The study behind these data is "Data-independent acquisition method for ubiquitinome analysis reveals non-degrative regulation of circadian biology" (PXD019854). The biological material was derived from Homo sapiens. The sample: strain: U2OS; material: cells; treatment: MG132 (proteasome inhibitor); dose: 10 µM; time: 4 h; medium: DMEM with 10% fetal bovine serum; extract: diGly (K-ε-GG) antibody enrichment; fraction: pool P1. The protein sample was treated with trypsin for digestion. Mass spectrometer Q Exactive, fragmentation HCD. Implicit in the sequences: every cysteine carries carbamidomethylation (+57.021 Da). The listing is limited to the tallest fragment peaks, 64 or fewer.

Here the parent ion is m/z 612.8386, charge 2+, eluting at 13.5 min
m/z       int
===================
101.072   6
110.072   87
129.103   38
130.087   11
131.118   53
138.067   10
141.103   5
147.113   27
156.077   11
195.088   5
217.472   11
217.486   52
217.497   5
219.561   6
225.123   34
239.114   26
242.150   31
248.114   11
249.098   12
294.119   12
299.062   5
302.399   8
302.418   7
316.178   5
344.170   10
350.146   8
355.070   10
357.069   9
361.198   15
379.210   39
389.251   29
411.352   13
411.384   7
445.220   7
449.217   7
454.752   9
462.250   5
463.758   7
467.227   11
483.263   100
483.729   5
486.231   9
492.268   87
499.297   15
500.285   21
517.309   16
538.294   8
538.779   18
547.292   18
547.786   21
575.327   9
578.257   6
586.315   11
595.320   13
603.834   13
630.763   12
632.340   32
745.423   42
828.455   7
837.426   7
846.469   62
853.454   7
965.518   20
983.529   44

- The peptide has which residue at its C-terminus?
  Lysine [K].

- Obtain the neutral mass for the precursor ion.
  1223.663 Da. Working: subtract the proton mass 1.00728 from the m/z, then multiply by 2.

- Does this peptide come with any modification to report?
  Yep: a diglycine remnant of ubiquitin on K8.

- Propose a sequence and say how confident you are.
  LQHTLDQK[GG]K [99%]

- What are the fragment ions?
  imm. Q at 101.072; imm. H at 110.072; y1-H2O at 129.103; y1-NH3 at 130.087; y1 at 147.113; b2-NH3 at 225.123; HT internal at 239.114; b2 at 242.150; b3-H2O at 361.198; b3 at 379.210; y2 at 389.251; b4-H2O at 462.250; HTLD internal at 467.227; y7-H2O(2+) at 483.263; DQK[GG] internal at 486.231; y7(2+) at 492.268; y3-H2O at 499.297; y3-NH3 at 500.285; y3 at 517.309; y8-H2O(2+) at 547.292; y8-NH3(2+) at 547.786; b5-H2O at 575.327; p-H2O(2+) at 603.834; y4 at 632.340; y5 at 745.423; y6-H2O at 828.455; y6 at 846.469; y7-H2O at 965.518; y7 at 983.529

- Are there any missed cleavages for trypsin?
  No missed cleavages.